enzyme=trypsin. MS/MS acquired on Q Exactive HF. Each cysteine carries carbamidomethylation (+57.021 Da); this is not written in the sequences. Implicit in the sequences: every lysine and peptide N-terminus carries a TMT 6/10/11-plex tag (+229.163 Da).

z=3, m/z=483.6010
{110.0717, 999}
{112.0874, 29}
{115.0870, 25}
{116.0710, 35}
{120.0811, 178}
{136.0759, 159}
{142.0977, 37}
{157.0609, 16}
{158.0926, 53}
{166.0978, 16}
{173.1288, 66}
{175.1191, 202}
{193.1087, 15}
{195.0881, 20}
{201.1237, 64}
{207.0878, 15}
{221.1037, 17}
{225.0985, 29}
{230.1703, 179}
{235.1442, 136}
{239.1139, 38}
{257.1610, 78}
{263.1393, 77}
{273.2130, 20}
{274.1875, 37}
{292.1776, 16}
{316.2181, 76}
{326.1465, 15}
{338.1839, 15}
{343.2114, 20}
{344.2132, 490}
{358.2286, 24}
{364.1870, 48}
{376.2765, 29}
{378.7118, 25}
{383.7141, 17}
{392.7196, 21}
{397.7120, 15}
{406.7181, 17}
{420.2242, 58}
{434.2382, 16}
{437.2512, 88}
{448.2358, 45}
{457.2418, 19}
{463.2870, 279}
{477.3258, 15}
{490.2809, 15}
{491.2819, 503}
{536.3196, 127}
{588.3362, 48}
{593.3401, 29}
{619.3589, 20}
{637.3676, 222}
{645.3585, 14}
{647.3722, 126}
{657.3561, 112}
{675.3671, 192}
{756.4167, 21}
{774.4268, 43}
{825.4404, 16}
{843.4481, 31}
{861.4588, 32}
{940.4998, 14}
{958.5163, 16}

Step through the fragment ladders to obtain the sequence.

The 3+ precursor at m/z 483.6010 corresponds to a neutral mass of 1447.781 Da.

y ladder as read from the C-terminus, with water plus a proton (19.018) as the base:
y1 175.1191: +156.1013 = R
y2 274.1875: +99.0684 = V
y3 437.2512: +163.0637 = Y
y4 536.3196: +99.0684 = V
y5 637.3676: +101.0480 = T
y6 774.4268: +137.0592 = H
y7 861.4588: +87.0320 = S
y8 958.5163: +97.0575 = P
The whole peptide (MH+) lies 490.27 above the last y ion, matching perhaps F + N, after taking off the terminal +229.16 (order unknown)

b series, N-terminal residue first, counted from a proton (1.007):
b1 344.2132: +343.2059 = N with the terminal +229.16
b2 491.2819: +147.0687 = F
b3 588.3362: +97.0543 = P
b4 675.3671: +87.0309 = S

Spectrum assigned to NFPSHTVYVR (calc. 1447.777 Da).

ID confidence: 99%
Ions assigned:
110.0717,imm. H
491.2819,b2+
344.2132,b1+
463.2870,a2+
637.3676,y5+
175.1191,y1+
675.3671,b4+
230.1703,cleaved tag
120.0811,imm. F
136.0759,imm. Y
235.1442,VY-CO internal
536.3196,y4+
647.3722,a4+
657.3561,b4-H2O+
437.2512,y3+
257.1610,y2-NH3+
263.1393,VY internal
316.2181,a1+
173.1288,TV-CO internal
201.1237,TV internal
420.2242,y3-NH3+
158.0926,y1-NH3+
364.1870,TVY internal
588.3362,b3+
448.2358,b6-H2O++
774.4268,y6+
239.1139,HT internal
274.1875,y2+
861.4588,y7+
843.4481,y7-H2O+
225.0985,SH internal
112.0874,imm. R-NH3
378.7118,y6-H2O++
756.4167,y6-H2O+
619.3589,y5-H2O+
457.2418,b6++
406.7181,b5++
221.1037,HT-H2O internal
958.5163,y8+
397.7120,b5-H2O++
207.0878,SH-H2O internal
326.1465,SHT internal
338.1839,HTV internal
940.4998,y8-H2O+